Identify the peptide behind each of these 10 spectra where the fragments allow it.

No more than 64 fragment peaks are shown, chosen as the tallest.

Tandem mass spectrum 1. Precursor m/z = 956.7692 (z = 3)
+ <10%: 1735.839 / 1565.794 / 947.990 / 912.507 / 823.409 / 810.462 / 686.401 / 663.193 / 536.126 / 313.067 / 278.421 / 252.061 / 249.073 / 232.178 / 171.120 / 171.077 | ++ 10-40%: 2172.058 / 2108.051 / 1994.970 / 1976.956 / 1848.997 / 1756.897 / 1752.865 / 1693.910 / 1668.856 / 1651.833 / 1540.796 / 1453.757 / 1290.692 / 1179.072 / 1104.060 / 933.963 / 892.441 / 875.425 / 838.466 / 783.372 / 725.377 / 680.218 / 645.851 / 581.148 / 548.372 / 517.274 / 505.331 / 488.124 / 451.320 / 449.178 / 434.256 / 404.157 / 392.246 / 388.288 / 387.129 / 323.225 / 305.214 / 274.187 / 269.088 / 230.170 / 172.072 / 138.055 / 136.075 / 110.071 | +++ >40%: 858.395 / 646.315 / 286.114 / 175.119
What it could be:
1. NGNYC[+45.9877]VLQM[+15.9949]DQSYK[+304.2071]PDENEVR - 0.90
Taxon: Mus musculus; Measured neutral mass: 2867.286 Da
Peak identities: 136.075 immonium Y, 172.072 b2, 175.119 y1, 249.073 internal C[+45.9877]V, 269.088 b3-NH3, 274.187 y2, 286.114 b3, 305.214 intact tag, 313.067 internal YC[+45.9877], 449.178 b4, 517.274 y4, 581.148 b5-NH3, 645.851 y8(2+), 646.315 y5, 680.218 b6-NH3, 858.395 y7, 892.441 y12(2+), 1290.692 y8, 1453.757 y9, 1540.796 y10, 1651.833 y11-NH3, 1668.856 y11, 1994.970 y14-CH4SO, 2108.051 y15-CH4SO, 2172.058 y15

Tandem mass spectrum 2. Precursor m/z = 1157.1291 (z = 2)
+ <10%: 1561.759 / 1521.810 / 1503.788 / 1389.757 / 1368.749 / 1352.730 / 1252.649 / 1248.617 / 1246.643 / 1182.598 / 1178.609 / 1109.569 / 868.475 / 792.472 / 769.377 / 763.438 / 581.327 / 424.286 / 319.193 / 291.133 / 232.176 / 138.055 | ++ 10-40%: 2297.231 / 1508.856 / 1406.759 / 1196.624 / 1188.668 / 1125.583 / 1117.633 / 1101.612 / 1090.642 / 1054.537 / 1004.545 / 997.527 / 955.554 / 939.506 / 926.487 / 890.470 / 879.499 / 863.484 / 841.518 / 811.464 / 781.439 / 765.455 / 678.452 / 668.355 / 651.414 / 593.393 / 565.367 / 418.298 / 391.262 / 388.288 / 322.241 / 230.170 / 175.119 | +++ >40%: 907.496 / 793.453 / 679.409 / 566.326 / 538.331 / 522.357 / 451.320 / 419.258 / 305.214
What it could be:
1. [+304.2071]-NFINNPLAQADW[+31.9898]AAK[+304.2071] - 0.90
Taxon: Mus musculus; Measured neutral mass: 2312.244 Da
Peak identities: 305.214 intact tag, 391.262 a1, 419.258 b1, 451.320 y1, 522.357 y2, 538.331 a2, 566.326 b2, 593.393 y3, 651.414 a3, 679.409 b3, 765.455 a4, 793.453 b4, 811.464 y4, 879.499 a5, 890.470 b5-NH3, 907.496 b5, 926.487 y5, 997.527 y6, 1004.545 b6, 1117.633 b7, 1125.583 y7, 1178.609 y8-H2O, 1188.668 b8, 1196.624 y8, 1406.759 y10, 1503.788 y11-NH3

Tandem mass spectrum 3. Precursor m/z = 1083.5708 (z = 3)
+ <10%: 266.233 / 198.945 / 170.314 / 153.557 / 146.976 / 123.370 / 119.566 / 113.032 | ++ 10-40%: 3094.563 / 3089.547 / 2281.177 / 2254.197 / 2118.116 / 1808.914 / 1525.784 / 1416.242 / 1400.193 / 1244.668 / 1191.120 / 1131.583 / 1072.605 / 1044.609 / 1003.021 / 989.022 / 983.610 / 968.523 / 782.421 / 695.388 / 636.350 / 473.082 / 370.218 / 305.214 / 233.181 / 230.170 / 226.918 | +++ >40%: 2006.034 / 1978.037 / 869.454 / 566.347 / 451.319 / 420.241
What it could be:
1. [+304.2071]-DGVGRP[+15.9949]GLP[+15.9949]GP[+15.9949]P[+15.9949]GP[+15.9949]P[+15.9949]GPVIYVSSEDK[+304.2071] - 0.25
2. [+304.2071]-DGVGRP[+15.9949]GLP[+15.9949]GP[+15.9949]P[+15.9949]GPP[+15.9949]GP[+15.9949]VIYVSSEDK[+304.2071] - 0.05
Measured neutral mass: 3247.691 Da
Peak identities under the best match: 305.214 intact tag, 370.218 internal GVGR, 420.241 b1, 451.319 y1, 566.347 y2, 695.388 y3, 782.421 y4, 869.454 y5, 968.523 y6, 1003.021 b18(2+), 1044.609 a8, 1072.605 b8, 1131.583 y7, 1244.668 y8, 1525.784 b13, 1808.914 b16, 2118.116 b19, 2281.177 b20

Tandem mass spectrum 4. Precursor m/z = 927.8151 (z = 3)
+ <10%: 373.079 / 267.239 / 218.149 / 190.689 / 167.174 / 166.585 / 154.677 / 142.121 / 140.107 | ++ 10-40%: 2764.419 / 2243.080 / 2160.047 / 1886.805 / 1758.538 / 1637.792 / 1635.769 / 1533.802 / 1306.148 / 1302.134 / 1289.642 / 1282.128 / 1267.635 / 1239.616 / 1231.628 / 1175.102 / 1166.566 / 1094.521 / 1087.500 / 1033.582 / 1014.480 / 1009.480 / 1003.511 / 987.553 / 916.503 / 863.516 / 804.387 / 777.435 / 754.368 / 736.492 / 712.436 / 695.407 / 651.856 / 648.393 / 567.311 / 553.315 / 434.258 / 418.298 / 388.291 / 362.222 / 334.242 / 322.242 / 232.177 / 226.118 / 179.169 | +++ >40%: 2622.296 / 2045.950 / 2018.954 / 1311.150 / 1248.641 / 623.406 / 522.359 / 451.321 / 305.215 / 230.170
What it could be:
1. [+304.2071]-ELTERAEDEEEIN[-17.0265]AELTAK[+304.2071] - 0.70
Measured neutral mass: 2780.423 Da
Peak identities: 305.215 intact tag, 434.258 b1, 451.321 y1, 522.359 y2, 567.311 b7(2+), 623.406 y3, 648.393 b3, 736.492 y4, 777.435 b4, 916.503 b5-NH3, 987.553 b6-NH3, 1014.480 b15-H2O(2+), 1033.582 y7, 1248.641 b8, 1533.802 y11, 1635.769 b11, 2045.950 b15

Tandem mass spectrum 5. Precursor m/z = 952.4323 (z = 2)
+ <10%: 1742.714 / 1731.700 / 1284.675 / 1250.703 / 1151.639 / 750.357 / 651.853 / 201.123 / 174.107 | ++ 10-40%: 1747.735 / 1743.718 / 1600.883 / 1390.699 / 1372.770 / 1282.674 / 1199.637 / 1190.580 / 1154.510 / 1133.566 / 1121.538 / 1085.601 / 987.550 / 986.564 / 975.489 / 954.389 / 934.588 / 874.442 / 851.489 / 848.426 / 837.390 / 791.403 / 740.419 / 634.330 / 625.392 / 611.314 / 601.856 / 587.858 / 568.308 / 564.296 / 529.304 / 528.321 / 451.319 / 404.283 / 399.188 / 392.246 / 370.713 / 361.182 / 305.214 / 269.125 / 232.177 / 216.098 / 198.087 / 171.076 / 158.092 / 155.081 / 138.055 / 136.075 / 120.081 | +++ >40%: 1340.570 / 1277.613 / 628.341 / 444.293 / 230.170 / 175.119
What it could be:
1. [+304.2071]-GSDGESIGNC[+45.9877]PFSQR - 0.80
Measured neutral mass: 1902.850 Da
Peak identities: 120.081 immonium F, 158.092 y1-NH3, 175.119 y1, 305.214 intact tag, 564.296 b3, 634.330 y5, 750.357 b5, 837.390 b6, 954.389 y8, 1121.538 b9, 1154.510 y10, 1340.570 y12

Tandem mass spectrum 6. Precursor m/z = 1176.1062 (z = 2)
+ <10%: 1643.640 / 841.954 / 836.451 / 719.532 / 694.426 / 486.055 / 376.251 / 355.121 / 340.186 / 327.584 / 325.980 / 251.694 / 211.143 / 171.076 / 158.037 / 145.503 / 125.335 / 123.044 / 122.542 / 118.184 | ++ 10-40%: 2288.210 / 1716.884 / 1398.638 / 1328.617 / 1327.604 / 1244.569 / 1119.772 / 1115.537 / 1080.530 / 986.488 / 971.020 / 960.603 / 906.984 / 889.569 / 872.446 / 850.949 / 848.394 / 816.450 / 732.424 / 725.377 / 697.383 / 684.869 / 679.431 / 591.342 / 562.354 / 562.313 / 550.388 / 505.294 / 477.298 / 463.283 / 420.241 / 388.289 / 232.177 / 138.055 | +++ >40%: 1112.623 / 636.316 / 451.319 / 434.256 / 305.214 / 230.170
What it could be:
1. [+304.2071]-EAGYFNEEM[+15.9949]APIEVK[+304.2071] - 0.99
Taxon: Mus musculus; Measured neutral mass: 2350.198 Da
Peak identities: 305.214 intact tag, 340.186 internal PIE, 434.256 b1, 451.319 y1, 477.298 a2, 505.294 b2, 550.388 y2, 562.313 b3, 679.431 y3, 697.383 a4, 725.377 b4, 872.446 b5, 889.569 y5, 960.603 y6, 986.488 b6, 1115.537 b7, 1244.569 b8, 1327.604 b9-CH4SO

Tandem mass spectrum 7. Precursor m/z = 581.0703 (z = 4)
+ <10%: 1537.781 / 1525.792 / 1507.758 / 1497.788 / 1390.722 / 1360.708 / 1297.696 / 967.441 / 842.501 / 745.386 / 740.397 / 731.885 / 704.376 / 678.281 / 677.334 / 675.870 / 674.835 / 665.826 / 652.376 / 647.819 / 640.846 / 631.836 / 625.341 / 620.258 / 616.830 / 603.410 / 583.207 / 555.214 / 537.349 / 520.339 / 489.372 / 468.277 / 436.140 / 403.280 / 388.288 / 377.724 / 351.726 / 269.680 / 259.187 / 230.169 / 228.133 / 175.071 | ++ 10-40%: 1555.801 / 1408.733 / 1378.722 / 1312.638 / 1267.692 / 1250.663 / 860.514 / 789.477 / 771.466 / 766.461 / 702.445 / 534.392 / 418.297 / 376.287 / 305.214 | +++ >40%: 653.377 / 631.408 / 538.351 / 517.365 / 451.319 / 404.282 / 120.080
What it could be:
1. [+304.2071]-VLNASAIPEGQFIDSK[+304.2071] + an aluminium ion in place of three protons (+23.958 Da) (site open) - 0.90
Measured neutral mass: 2320.252 Da
Peak identities: 120.080 immonium F, 228.133 internal LN, 269.680 y2(2+), 305.214 intact tag, 376.287 a1, 404.282 b1, 436.140 internal PE[+23.9581]GQ, 451.319 y1, 489.372 a2, 517.365 b2, 520.339 y2-H2O, 538.351 y2, 583.207 internal PE[+23.9581]GQF, 603.410 a3, 631.408 b3, 653.377 y3, 665.826 y9-H2O(2+), 674.835 y9(2+), 702.445 b4, 766.461 y4, 771.466 b5-H2O, 789.477 b5, 842.501 b6-H2O, 860.514 b6, 1390.722 b11-H2O, 1408.733 b11, 1537.781 b12-H2O, 1555.801 b12

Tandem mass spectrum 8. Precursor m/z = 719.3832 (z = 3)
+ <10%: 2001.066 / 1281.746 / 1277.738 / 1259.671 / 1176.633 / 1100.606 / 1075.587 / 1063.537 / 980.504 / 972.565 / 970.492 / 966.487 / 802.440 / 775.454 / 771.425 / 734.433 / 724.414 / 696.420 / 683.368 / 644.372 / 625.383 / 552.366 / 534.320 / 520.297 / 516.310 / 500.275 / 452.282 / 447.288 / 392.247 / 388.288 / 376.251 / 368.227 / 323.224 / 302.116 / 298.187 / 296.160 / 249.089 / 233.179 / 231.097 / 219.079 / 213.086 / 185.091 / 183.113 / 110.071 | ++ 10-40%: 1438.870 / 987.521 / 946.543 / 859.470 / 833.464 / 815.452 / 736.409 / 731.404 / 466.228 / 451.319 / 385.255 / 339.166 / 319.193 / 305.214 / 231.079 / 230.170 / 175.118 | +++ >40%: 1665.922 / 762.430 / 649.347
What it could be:
1. [+304.2071]-AASDIAM[+15.9949]TELPPTH[+15.9949]PIR - 0.45
2. [+304.2071]-AASDIAM[+15.9949]TELPP[+15.9949]THPIR - 0.30
Measured neutral mass: 2155.128 Da
Peak identities under the best match: 110.071 immonium H, 175.118 y1, 213.086 internal TE-H2O, 219.079 internal AM[+15.9949], 231.079 internal M[+15.9949]T-H2O, 231.097 internal TE, 249.089 internal M[+15.9949]T, 296.160 internal PPT, 305.214 intact tag, 368.227 y3-NH3, 376.251 b1, 385.255 y3, 447.288 b2, 516.310 b3-H2O, 520.297 y4-H2O, 534.320 b3, 649.347 b4, 734.433 a5, 736.409 y6, 762.430 b5, 815.452 b6-H2O, 833.464 b6, 946.543 y8, 980.504 b7, 1063.537 b8-H2O, 1075.587 y9, 1176.633 y10, 1259.671 y11-CH4SO

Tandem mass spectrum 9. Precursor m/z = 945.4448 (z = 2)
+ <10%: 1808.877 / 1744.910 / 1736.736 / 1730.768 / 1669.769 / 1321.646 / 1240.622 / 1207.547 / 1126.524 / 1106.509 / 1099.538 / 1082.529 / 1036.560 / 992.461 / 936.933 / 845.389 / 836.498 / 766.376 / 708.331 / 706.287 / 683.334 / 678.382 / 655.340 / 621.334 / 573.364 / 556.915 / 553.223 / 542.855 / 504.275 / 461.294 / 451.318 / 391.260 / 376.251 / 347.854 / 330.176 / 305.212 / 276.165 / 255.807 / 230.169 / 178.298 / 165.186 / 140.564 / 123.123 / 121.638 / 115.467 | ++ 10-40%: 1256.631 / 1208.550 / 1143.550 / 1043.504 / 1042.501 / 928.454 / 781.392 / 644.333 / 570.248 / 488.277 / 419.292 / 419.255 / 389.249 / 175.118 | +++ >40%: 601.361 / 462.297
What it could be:
1. [+304.2071]-NC[+45.9877]LTNFHGM[+15.9949]DLTR picked at isotope +2 - 0.90
Measured neutral mass: 1888.875 Da (M+2 peak)
Peak identities: 175.118 y1, 276.165 y2, 305.212 intact tag, 389.249 y3, 391.260 a1, 419.255 b1, 504.275 y4, 644.333 y6-CH4SO, 708.331 y6, 781.392 y7-CH4SO, 845.389 y7, 928.454 y8-CH4SO, 992.461 y8, 1042.501 y9-CH4SO, 1043.504 y9-CH4SO+i, 1106.509 y9, 1143.550 y10-CH4SO, 1207.547 y10, 1208.550 y10+i, 1256.631 y11-CH4SO

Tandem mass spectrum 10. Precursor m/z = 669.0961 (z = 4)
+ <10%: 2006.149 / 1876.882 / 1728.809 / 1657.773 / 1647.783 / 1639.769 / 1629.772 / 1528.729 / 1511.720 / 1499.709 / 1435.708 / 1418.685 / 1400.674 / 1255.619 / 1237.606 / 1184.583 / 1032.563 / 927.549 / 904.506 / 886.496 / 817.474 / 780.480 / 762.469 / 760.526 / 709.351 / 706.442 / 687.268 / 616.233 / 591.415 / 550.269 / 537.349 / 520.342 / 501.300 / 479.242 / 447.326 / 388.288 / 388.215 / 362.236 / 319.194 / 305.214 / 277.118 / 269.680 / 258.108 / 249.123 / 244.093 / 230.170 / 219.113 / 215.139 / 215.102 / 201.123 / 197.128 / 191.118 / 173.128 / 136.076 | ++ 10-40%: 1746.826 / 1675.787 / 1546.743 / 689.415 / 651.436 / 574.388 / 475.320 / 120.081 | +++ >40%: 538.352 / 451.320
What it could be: not identified
Measured neutral mass: 2672.355 Da

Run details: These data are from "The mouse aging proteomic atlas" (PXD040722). The sample comes from Mus musculus. The peptides come from proteins digested with trypsin. The mass spectrometer was Orbitrap Fusion Lumos.